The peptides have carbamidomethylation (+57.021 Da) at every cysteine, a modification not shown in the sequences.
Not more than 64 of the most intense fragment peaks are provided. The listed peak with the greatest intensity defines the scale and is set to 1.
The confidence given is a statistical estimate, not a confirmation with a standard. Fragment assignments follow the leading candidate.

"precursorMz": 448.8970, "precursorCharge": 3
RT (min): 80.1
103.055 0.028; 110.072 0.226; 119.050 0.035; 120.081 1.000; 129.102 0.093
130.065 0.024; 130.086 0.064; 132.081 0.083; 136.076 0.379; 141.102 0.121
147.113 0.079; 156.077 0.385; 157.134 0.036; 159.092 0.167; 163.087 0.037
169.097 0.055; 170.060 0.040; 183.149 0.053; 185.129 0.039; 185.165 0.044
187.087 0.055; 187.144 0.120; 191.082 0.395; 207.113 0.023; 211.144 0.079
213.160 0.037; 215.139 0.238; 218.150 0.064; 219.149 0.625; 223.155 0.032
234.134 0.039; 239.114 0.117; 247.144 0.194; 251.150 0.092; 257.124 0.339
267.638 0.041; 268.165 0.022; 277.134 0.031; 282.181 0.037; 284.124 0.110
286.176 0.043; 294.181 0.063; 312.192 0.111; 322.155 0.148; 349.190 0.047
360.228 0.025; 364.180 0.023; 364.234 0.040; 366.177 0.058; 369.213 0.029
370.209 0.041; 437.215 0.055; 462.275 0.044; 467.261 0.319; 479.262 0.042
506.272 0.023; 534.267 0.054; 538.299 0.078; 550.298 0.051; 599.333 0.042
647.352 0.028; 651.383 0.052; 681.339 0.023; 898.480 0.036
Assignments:
imm(H)	110.072
y1-H2O	129.102
y1-NH3	130.086
imm(Y)	136.076
y1	147.113
imm(W)	159.092
y2	218.150
a2	322.155
y3	349.190
y4	462.275
y5	599.333
y8	898.480
Hits:
1. YWPADIHLMAK (prob. 99%)
Formula: C64H93N15O15S; Mass error: -0.3 ppm; Matched intensity: 19%; Bonds covered: 6 of 10; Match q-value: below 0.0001; Protein match: Methionine--tRNA ligase (metG, P67578); Organism: Staphylococcus aureus; Measured neutral mass: 1343.669 Da

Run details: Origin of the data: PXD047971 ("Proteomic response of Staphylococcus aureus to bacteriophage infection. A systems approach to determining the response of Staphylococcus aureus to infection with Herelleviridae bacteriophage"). Source species: Staphylococcus aureus. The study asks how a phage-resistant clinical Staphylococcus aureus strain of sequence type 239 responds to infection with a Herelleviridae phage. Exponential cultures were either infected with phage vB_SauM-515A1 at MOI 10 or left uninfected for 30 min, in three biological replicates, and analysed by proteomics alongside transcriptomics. Experimental condition: strain: SA191REV (sequence type 239); material: cells; medium: LB. Digestion enzyme: trypsin. Mass spectrometer used: Q Exactive HF.